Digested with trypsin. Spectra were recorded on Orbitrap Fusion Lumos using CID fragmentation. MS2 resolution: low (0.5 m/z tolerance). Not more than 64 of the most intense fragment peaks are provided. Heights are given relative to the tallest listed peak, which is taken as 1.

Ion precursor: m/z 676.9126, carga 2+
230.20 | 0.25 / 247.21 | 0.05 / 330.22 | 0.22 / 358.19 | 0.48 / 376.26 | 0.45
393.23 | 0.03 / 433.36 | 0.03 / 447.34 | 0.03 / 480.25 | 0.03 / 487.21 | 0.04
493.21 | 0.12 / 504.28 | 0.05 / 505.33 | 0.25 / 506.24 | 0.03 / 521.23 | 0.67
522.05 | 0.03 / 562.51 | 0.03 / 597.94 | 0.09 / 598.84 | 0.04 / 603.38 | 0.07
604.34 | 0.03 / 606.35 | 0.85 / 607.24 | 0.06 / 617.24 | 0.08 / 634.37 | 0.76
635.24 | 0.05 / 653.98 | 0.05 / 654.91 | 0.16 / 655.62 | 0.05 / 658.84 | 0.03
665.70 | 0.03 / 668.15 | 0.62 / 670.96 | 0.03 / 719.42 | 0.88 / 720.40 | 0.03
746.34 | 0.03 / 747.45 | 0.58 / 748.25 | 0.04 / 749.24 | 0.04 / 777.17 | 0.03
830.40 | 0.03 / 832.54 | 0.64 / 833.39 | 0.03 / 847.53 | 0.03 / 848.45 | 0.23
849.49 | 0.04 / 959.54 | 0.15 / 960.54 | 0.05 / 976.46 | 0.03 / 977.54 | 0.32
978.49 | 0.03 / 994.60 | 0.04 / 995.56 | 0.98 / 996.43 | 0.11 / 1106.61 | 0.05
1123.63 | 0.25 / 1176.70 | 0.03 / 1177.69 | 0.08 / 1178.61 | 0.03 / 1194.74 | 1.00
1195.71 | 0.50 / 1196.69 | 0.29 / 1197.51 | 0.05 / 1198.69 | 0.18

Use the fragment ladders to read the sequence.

Since the precursor at m/z 676.9126 has charge 2+, its neutral mass is 1351.811 Da.

The y ladder begins at 19.018 (water plus a proton) and is read from the C-terminus:
y1 376.26: +357.24 = K(+229.16)
y2 505.33: +129.07 = E
y4 719.42: +214.09 = possibly D + V, or L/I + T (order not shown)
y5 832.54: +113.12 = L/I
y6 995.56: +163.02 = Y
The last y ion falls 357.26 short of MH+, which corresponds to Q with the terminal +229.16

Take a proton (1.007) as the start and read the b series from the N-terminus:
b1 358.19: +357.18 = Q with the terminal +229.16
b2 521.23: +163.04 = Y
b3 634.37: +113.14 = L/I
b4 747.45: +113.08 = L/I
b5 848.45: +101.00 = T
b6 977.54: +129.09 = E
From: last b ion; to: whole peptide (MH+ - H2O); difference: 357.27 = K(+229.16)

The peptide that matches is [TMT6plex]-QYIITEK[TMT6plex], with a calculated mass of 1351.812 Da. The ladders do not distinguish L from I.

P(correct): 0.99
Fragment assignments:
m/z 330.22: a1
m/z 358.19: b1
m/z 376.26: y1
m/z 487.21: y2-18
m/z 493.21: a2
m/z 504.28: b2-17
m/z 505.33: y2
m/z 506.24: y2 M+1
m/z 521.23: b2
m/z 522.05: b2 M+1
m/z 606.35: y3 or a3
m/z 617.24: b3-17
m/z 634.37: b3
m/z 635.24: b3 M+1
m/z 668.15: prec-18(2+)
m/z 719.42: y4
m/z 720.40: y4 M+1
m/z 747.45: b4
m/z 748.25: b4 M+1
m/z 830.40: b5-18
m/z 832.54: y5
m/z 833.39: y5 M+1
m/z 848.45: b5
m/z 849.49: b5 M+1
m/z 959.54: b6-18
m/z 977.54: b6
m/z 995.56: y6
m/z 996.43: y6 M+1